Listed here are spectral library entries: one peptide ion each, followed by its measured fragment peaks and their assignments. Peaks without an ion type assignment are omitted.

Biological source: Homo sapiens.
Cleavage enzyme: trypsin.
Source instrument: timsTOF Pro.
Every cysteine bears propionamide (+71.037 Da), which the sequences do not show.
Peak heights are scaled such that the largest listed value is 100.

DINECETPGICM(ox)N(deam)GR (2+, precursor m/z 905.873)
343.1634	5	b3
347.1665	4	y3
405.1461	7	CET internal
444.2067	4	a4
468.2063	4	y8++
472.2058	15	b4
494.2008	7	y4
646.2460	5	b5
668.2509	32	y5
670.2718	21	y11++
758.2734	5	b6-NH3
775.2938	14	b6
791.8097	4	y13++
792.3172	7	y13++ isotope
838.3536	5	y7
858.3306	11	b7-H2O
859.3197	13	b7-NH3
871.4131	7	y8-CH4SO
876.3385	24	b7
935.4077	100	y8
1036.4569	28	y9
1143.4989	8	b10
1165.4974	11	y10
1339.5469	6	y11
1340.5475	9	y11 isotope
Confidence: fairly confident, 95%